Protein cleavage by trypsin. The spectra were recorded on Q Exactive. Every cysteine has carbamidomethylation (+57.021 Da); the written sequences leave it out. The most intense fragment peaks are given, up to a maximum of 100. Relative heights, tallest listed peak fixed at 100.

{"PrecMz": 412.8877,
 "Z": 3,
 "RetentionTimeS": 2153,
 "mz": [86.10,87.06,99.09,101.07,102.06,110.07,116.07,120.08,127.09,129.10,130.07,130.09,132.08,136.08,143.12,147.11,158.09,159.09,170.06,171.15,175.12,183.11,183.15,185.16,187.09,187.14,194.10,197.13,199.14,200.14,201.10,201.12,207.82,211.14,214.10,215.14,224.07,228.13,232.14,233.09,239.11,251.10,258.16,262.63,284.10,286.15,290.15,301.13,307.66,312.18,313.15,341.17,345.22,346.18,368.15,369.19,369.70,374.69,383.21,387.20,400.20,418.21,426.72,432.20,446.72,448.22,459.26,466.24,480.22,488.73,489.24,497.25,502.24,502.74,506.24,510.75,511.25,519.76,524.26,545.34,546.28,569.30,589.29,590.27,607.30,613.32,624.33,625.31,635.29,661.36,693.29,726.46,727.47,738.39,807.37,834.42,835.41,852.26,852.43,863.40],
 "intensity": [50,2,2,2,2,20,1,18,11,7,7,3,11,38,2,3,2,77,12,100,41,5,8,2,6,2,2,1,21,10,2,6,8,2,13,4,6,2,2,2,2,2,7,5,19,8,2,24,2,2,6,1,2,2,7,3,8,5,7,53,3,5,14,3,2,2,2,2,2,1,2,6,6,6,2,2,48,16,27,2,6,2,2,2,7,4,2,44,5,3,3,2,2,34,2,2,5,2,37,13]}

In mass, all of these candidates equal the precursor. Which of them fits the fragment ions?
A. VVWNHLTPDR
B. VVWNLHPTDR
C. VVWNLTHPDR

C, that is, VVWNLTHPDR.

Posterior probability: 0.99
Assignments: [(86.10, "imm. L/I"), (87.06, "imm. N"), (110.07, "imm. H"), (158.09, "y1-17"), (159.09, "imm. W"), (171.15, "a2"), (175.12, "y1"), (187.14, "LT-28 internal"), (194.10, "y3^2"), (197.13, "LT-18 internal"), (199.14, "b2"), (200.14, "NL-28 internal"), (215.14, "LT internal"), (228.13, "NL internal"), (239.11, "TH internal"), (258.16, "VW-28 internal"), (262.63, "y4^2"), (286.15, "VW internal"), (290.15, "y2"), (301.13, "WN internal"), (313.15, "y5^2"), (369.70, "y6^2"), (387.20, "y3"), (400.20, "VWN internal"), (418.21, "y7-17^2"), (426.72, "y7^2"), (506.24, "y4-18"), (510.75, "y8-18^2"), (511.25, "y8-17^2"), (519.76, "y8^2"), (524.26, "y4"), (569.30, "y9^2"), (607.30, "y5-18"), (625.31, "y5"), (738.39, "y6"), (834.42, "y7-18"), (835.41, "y7-17"), (852.43, "y7")]